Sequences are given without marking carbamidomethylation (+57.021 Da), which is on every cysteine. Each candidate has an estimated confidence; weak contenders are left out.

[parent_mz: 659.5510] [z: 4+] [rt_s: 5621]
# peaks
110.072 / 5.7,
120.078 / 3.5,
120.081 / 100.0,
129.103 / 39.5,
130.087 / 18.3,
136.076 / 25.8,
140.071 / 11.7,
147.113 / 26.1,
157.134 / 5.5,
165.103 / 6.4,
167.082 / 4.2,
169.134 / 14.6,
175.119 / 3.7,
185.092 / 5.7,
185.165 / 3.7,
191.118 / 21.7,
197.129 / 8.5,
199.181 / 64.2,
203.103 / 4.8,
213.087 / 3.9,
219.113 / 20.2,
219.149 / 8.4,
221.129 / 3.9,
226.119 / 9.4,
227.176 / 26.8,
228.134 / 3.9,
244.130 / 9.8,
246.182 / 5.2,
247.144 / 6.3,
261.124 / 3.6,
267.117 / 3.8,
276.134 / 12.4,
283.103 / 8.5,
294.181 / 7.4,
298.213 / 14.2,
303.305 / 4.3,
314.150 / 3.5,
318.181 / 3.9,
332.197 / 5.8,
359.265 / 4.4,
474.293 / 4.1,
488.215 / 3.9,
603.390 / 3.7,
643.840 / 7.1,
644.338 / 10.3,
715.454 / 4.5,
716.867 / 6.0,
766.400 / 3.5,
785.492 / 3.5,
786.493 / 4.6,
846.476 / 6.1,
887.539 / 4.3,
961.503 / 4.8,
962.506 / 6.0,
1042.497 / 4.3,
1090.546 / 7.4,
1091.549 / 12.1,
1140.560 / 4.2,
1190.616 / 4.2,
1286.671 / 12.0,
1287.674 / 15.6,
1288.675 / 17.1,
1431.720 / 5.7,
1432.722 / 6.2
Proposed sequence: ETFQMYDKDESGYVDRETFFK
Confidence: 0.60
Lower-ranked matches: something else - 0.40
Precursor neutral mass: 2634.175 Da
Interpreted peaks: 147.11 = y1 +K, 294.18 = y2 +F, 221.13 = y3^2 +F, 129.10 = y1-H2O, 130.09 = y1-NH3, 213.09 = b2-H2O, 488.22 = b4-H2O, 203.10 = a2, 120.08 = imm. F, 136.08 = imm. Y

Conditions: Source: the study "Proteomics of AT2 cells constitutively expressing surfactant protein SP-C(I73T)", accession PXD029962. Source species: Mus musculus. Experimental condition: strain: C57BL/6J; material: isolated lung alveolar type 2 cells; genotype: Sftpc I73T knock-in (I73T/CreERT). Proteins were cut into peptides with trypsin. Peptides were fragmented with HCD and the spectra were recorded on Q Exactive HF.